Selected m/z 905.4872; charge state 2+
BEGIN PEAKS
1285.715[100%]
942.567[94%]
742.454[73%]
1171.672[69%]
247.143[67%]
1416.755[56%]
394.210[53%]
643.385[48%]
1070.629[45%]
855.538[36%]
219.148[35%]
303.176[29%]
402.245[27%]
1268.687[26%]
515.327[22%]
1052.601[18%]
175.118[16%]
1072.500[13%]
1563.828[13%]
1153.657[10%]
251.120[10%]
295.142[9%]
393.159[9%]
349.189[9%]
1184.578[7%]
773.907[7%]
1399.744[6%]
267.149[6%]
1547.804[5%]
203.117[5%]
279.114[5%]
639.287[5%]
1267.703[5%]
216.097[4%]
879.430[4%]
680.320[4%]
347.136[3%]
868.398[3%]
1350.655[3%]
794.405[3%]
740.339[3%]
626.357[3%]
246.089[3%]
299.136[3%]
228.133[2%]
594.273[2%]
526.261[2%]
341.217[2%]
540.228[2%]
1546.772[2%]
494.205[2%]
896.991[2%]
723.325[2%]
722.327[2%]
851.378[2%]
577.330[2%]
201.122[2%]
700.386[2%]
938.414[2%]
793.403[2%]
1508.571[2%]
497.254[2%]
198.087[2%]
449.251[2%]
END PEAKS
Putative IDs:
#1 VFFMNTQSIVQLVQR (prob. 99%)
PTMs: none; Molecular formula: C82H132N22O22S; Theoretical neutral mass: 1808.9607 Da; Precursor error: -0.5 ppm; Precursor neutral mass: 1808.960 Da; Specificity: one end was not made by the enzyme; Residues whose order the peaks leave open: V1-F2
Fragment annotation:
BEGIN PEAKS
1285.715[100%] "y11"
942.567[94%] "y8"
742.454[73%] "y6"
1171.672[69%] "y10"
247.143[67%] "b2"
1416.755[56%] "y12"
394.210[53%] "b3"
643.385[48%] "y5"
1070.629[45%] "y9"
855.538[36%] "y7"
219.148[35%] "a2"
303.176[29%] "y2"
402.245[27%] "y3"
1268.687[26%] "y11-NH3"
515.327[22%] "y4"
1052.601[18%] "none"
175.118[16%] "y1"
1072.500[13%] "none"
1563.828[13%] "y13"
1153.657[10%] "y10-H2O"
251.120[10%] "internal-FM-CO"
295.142[9%] "internal-FF"
393.159[9%] "internal-FMN"
349.189[9%] "none"
1184.578[7%] "none"
773.907[7%] "y13-NH3 2+"
1399.744[6%] "none"
267.149[6%] "internal-FF-CO"
1547.804[5%] "none"
203.117[5%] "none"
279.114[5%] "internal-FM"
639.287[5%] "b5"
1267.703[5%] "y11-H2O"
216.097[4%] "internal-NT"
879.430[4%] "none"
680.320[4%] "none"
347.136[3%] "internal-MNT"
868.398[3%] "b7"
1350.655[3%] "none"
794.405[3%] "none"
740.339[3%] "b6"
626.357[3%] "y5-NH3"
246.089[3%] "internal-MN"
299.136[3%] "none"
228.133[2%] "internal-VQ"
594.273[2%] "none"
526.261[2%] "none"
341.217[2%] "internal-IVQ"
540.228[2%] "internal-FFMN"
1546.772[2%] "none"
494.205[2%] "internal-FMNT"
896.991[2%] "none"
723.325[2%] "none"
722.327[2%] "b6-H2O"
851.378[2%] "b7-NH3"
577.330[2%] "y10-H2O 2+"
201.122[2%] "internal-SI"
700.386[2%] "none"
938.414[2%] "none"
793.403[2%] "none"
1508.571[2%] "none"
497.254[2%] "none"
198.087[2%] "internal-NT-H2O"
449.251[2%] "none"
END PEAKS

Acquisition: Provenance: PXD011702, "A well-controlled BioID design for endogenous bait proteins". The sample analysed here came from Homo sapiens. The study develops a BioID proximity-labelling design for endogenous p53 in which a T2A-BirA* module is knocked into the TP53 locus and a base editor converts T2A cleavage into a p53-BirA* fusion, giving isogenic control and bait populations. Endogenous-design samples are compared with forced overexpression of p53-BirA* and parental controls by label-free quantification after doxorubicin treatment, in biological triplicate. HCT116 cells, doxorubicin 1 µM and biotin 50 µM for 24 h, RIPA lysis, streptavidin bead enrichment of biotinylated proteins, on-bead trypsin digestion, label-free LC-MS/MS on Q Exactive (HCD). Proteins were proteolysed with trypsin. Run on Q Exactive. Fragments with a clear isotope pattern were recalculated as singly charged ions.